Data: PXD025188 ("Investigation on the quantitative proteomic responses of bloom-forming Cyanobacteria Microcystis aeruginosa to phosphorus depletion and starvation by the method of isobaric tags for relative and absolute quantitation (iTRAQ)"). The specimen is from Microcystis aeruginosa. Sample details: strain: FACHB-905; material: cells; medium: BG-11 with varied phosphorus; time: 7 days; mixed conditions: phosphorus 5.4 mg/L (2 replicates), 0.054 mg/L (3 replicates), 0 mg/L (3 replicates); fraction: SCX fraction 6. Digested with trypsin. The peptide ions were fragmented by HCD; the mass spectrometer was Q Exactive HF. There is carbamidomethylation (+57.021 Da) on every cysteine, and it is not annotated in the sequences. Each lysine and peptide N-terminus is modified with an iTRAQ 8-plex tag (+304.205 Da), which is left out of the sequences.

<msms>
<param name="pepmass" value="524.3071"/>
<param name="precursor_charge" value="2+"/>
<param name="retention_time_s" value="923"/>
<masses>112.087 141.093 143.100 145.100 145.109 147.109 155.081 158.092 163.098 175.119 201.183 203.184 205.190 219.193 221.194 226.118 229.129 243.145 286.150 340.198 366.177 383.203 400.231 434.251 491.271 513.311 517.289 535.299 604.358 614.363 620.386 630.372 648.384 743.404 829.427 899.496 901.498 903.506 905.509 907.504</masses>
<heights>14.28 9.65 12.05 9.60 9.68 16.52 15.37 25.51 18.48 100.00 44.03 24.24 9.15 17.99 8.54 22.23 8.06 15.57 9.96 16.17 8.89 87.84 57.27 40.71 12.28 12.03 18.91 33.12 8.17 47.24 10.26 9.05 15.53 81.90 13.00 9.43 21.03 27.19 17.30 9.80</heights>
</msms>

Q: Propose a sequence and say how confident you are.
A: ETIPGAR, 0.95

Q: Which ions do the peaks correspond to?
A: 112.087 is immonium R-NH3, 155.081 is int. PG, 158.092 is y1-NH3, 175.119 is y1, 226.118 is int. PGA, 229.129 is y2-NH3, 286.150 is y3-NH3, 383.203 is y4-NH3, 400.231 is y4, 434.251 is b1, 513.311 is y5, 517.289 is b2-H2O, 535.299 is b2, 614.363 is y6, 620.386 is a3, 630.372 is b3-H2O, 648.384 is b3

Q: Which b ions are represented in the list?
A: b1, b2 and b3.

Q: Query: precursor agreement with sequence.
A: The calculated m/z equals 524.3086; accordingly, the error equals -2.9 ppm.

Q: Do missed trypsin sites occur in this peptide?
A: No site was missed.

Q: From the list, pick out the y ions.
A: y1, y4, y5 and y6.